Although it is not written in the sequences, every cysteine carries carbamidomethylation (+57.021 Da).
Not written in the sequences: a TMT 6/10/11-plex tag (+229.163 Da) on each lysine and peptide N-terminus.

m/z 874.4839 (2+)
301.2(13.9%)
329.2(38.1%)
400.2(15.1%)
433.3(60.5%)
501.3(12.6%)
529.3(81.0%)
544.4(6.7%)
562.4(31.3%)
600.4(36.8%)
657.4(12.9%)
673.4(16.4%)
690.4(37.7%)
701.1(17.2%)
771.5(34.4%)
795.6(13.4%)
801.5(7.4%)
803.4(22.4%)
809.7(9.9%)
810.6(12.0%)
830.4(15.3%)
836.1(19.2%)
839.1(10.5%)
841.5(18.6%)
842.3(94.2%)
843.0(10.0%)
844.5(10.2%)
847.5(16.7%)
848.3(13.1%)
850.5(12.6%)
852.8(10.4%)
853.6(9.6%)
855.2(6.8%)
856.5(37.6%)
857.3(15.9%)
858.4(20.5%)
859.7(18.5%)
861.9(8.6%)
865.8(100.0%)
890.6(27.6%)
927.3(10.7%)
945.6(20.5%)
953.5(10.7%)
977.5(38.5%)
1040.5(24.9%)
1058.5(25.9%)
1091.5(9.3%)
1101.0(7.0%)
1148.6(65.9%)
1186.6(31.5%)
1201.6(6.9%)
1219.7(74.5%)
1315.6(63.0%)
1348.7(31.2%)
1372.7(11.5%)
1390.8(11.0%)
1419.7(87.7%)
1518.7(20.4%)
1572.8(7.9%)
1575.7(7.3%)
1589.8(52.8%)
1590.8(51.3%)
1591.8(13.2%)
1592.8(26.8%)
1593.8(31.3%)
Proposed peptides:
  VAEAGNSSIQEGK | 99%
PTMs: only the fixed ones
Formula: C68[13C]8H128N18[15N]2O26
Backbone bonds with an ion: 12 of 12
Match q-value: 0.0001
Species: Homo sapiens
Stretches of unproven order: none
Fragment annotation:
301.2 a1
329.2 b1
400.2 b2
433.3 y2
501.3 a3
529.3 b3
544.4 y3-H2O
562.4 y3
600.4 b4
657.4 b5
673.4 y4-NH3
690.4 y4
771.5 b6
803.4 y5
830.4 a7
841.5 b7-NH3
858.4 b7
865.8 p-H2O++
890.6 y6
945.6 b8
977.5 y7
1040.5 b9-H2O
1058.5 b9
1091.5 y8
1148.6 y9
1186.6 b10
1201.6 y10-H2O
1219.7 y10
1315.6 b11
1348.7 y11
1372.7 b12
1419.7 y12

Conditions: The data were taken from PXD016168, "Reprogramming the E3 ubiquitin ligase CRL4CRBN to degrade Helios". The sample was obtained from Homo sapiens. Recorded for this sample: run type: fraction series; strain: Jurkat; material: cells; health: T-cell acute lymphoblastic leukemia cell line; time: 4 hours; tmt channels: vehicle (DMSO) x3, ALV1 1 µM, ALV2 1 µM; fraction: 3. The peptides come from proteins digested with trypsin. Measured on Orbitrap Fusion Lumos (CID). Expect fragment mass errors of up to 0.5 m/z.